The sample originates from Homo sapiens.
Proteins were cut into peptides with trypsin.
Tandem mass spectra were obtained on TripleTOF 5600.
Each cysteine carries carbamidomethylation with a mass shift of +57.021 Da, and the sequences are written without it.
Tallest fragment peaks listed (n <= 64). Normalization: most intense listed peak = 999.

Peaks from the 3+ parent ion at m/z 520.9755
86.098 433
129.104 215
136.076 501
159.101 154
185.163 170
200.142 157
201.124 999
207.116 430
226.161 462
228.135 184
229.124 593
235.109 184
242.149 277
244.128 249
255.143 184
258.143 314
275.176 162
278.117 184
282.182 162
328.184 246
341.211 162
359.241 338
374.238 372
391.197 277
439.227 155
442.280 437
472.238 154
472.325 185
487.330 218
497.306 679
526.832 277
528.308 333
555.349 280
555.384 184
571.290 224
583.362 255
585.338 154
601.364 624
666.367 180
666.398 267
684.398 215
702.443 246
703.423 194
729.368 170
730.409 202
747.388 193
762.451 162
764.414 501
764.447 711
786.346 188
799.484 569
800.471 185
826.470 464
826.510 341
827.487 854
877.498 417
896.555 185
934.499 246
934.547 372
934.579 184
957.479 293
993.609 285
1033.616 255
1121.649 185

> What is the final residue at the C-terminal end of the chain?
Lysine (K)

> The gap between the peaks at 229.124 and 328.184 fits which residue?
A gap of 99.060 fits valine (V), residue mass 99.068.

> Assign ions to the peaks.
{"201.12": "a2", "764.45": "y6", "601.36": "y5", "229.12": "b2", "136.08": "immonium Y", "86.10": "immonium L/I", "877.50": "y7", "374.24": "y3", "934.55": "y8", "528.31": "b5", "258.14": "y2-NH3", "666.40": "b7-H2O", "1033.62": "y9", "328.18": "b3", "487.33": "y4", "129.10": "y1-H2O", "684.40": "b7", "275.18": "y2"}

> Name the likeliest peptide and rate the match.
DIVISVGIYNLVQK, secure

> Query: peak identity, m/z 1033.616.
Peak at m/z 1033.616, assigned y9: the last 9 residues (VGIYNLVQK), charge 1+.

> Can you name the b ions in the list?
b2, b3, b5 and b7.

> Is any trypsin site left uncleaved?
No, none.